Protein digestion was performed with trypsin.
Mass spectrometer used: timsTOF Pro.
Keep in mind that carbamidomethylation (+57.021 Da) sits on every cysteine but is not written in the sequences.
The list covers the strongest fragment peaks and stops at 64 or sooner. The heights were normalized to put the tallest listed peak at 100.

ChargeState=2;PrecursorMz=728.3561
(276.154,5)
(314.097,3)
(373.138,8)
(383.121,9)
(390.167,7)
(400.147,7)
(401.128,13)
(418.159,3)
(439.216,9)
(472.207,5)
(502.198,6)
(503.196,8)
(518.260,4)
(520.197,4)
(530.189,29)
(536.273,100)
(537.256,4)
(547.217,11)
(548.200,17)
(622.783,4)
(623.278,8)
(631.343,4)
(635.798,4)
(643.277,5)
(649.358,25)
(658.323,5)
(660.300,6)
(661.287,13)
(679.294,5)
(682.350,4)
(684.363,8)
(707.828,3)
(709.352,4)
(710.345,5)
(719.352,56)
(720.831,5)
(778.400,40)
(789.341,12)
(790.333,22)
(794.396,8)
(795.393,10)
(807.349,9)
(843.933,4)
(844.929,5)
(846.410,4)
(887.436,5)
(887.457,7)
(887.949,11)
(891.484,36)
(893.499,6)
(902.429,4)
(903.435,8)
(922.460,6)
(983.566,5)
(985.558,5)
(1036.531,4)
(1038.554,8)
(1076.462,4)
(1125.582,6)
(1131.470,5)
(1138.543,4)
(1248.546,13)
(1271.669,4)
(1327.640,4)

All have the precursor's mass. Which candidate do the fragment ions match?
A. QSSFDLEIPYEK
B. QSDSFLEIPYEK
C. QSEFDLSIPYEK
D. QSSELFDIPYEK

Candidate B, QSDSFLEIPYEK.

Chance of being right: 0.99
Annotated peaks: 276.154 -> y(2) | 439.216 -> y(3) | 536.273 -> y(4) | 649.358 -> y(5) | 778.400 -> y(6) | 891.484 -> y(7) | 1038.554 -> y(8) | 1125.582 -> y(9) | 1327.640 -> y(11) | 418.159 -> b(4) | 807.349 -> b(7) | 518.260 -> y(4)-H2O | 631.343 -> y(5)-H2O | 314.097 -> b(3)-NH3 | 400.147 -> b(4)-H2O | 401.128 -> b(4)-NH3 | 547.217 -> b(5)-H2O | 548.200 -> b(5)-NH3 | 660.300 -> b(6)-H2O | 661.287 -> b(6)-NH3 | 789.341 -> b(7)-H2O | 790.333 -> b(7)-NH3 | 902.429 -> b(8)-H2O | 719.352 -> precursor-H2O++ | 390.167 -> int. PYE